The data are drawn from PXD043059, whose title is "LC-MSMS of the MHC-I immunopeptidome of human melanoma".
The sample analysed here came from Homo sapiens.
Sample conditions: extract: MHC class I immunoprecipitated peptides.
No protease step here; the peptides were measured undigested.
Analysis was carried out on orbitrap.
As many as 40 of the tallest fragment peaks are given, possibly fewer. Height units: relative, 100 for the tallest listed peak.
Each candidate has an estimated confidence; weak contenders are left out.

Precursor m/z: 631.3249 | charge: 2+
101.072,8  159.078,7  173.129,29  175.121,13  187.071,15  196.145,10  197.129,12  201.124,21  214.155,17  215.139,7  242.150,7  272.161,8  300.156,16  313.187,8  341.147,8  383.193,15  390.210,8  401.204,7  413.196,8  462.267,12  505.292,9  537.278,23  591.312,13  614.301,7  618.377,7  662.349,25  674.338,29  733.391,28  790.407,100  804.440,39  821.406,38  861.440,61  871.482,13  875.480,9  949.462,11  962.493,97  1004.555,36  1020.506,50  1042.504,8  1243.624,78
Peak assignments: y1 +R (175.121), y3 +TN (390.210), y4 +F (537.278), y5 +H (674.338), y6 +F (821.406), y7 +Q (949.462), y8 +A (1020.506), b2 +QL (242.150), b3 +A (313.187), a1 (101.072), a2 (214.155), QFH internal (413.196)
Best candidate: QLAQFHFTNR (0.99)
Mods: none | Formula: C57H84N18O15 | Monoisotopic mass: 1260.6364 Da | Matched intensity: 24% | Bonds covered: 7 of 9 | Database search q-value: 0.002